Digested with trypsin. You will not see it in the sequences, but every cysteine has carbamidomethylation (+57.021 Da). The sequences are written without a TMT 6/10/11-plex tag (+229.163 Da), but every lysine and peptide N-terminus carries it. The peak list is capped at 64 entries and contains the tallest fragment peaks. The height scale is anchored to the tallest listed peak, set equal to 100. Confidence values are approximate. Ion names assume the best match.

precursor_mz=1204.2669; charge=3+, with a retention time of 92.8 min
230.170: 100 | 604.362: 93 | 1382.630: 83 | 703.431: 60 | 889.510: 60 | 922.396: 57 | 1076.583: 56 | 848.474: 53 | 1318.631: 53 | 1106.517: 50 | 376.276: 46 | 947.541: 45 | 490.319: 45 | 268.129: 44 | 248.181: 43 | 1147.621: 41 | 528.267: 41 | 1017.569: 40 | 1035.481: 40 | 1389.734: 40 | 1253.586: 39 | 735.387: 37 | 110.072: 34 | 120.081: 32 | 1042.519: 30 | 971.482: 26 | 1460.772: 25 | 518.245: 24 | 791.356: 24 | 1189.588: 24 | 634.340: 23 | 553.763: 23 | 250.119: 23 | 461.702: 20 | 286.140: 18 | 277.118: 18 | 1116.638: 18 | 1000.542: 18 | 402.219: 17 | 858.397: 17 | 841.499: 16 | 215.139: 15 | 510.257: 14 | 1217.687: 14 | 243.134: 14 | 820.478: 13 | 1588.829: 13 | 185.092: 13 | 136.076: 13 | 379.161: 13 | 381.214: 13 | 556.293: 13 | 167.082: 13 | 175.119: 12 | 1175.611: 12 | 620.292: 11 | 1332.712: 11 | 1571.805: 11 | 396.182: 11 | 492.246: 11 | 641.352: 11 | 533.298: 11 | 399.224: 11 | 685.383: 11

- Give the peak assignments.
  - y(1) +K, 376.276
- y(2) +N, 490.319
- y(3) +N, 604.362
- y(4) +V, 703.431
- y(5) +W, 889.510
- y(6) +Q, 1017.569
- y(7) +V, 1116.638
- y(8) +T, 1217.687
- y(9) +D, 1332.712
- y(10) +G, 1389.734
- y(11) +A, 1460.772
- y(12) +Q, 1588.829
- b(4), 620.292
- b(6) +NG, 791.356
- b(7) +M, 922.396
- b(8) +L, 1035.481
- b(9) +A, 1106.517
- b(10) +F, 1253.586
- b(11) +E, 1382.630
- y(6)-NH3, 1000.542
- y(12)-NH3, 1571.805
- b(4)-CH4SO, 556.293
- b(7)-CH4SO, 858.397
- b(8)-CH4SO, 971.482
- b(9)-CH4SO, 1042.519
- b(10)-CH4SO, 1189.588
- b(11)-CH4SO, 1318.631
- PS-H2O internal, 167.082
- PS internal, 185.092
- TI internal, 215.139
- IE internal, 243.134
- PST-H2O internal, 268.129
- FE internal, 277.118
- PST internal, 286.140
- PSTI internal, 399.224
- PSTIE internal, 528.267
- PSTIEI internal, 641.352
- imm. F, 120.081
- whole tag, 230.170

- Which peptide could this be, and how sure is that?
  1. M(ox)GADNGMLAFEPSTIEIQAGDTVQWVNNK | confident

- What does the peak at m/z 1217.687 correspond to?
  m/z 1217.687 is due to y(8), that is, the last 8 residues (TVQWVNNK), charge 1+.

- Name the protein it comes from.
  Plastocyanin (petE, P55020), residues 41 to 69.

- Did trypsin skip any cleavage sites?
  None were missed.

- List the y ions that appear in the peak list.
  y1, y2, y3, y4, y5, y6, y7, y8, y9, y10, y11 and y12.